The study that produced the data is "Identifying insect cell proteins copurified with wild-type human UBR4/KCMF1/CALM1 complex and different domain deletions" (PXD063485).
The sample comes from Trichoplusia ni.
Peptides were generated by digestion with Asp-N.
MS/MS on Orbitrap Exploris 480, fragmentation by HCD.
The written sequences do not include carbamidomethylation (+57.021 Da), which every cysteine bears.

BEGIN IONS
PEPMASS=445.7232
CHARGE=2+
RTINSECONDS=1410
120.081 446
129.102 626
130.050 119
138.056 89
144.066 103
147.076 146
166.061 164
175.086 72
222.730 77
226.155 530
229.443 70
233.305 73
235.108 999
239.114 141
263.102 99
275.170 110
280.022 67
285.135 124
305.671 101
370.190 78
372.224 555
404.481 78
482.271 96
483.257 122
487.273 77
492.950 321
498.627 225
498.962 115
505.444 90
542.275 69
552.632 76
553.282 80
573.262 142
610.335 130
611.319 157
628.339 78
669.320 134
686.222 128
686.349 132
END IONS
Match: DFQQPKQ
How sure: confident
Modified residues: none
Precursor mass error: +2.8 ppm
From protein: Titin isoform X1 (LOC113495447, A0A7E5VNR1)
Protein positions: 1467-1473
Organism: Trichoplusia ni
Fragment ions: 147.076: y1 | 275.170: y2 | 372.224: y3 | 628.339: y5 | 263.102: b2 | 130.050: y1-NH3 | 482.271: y4-H2O | 483.257: y4-NH3 | 611.319: y5-NH3 | 235.108: a2 | 226.155: int(PK) | 120.081: imm F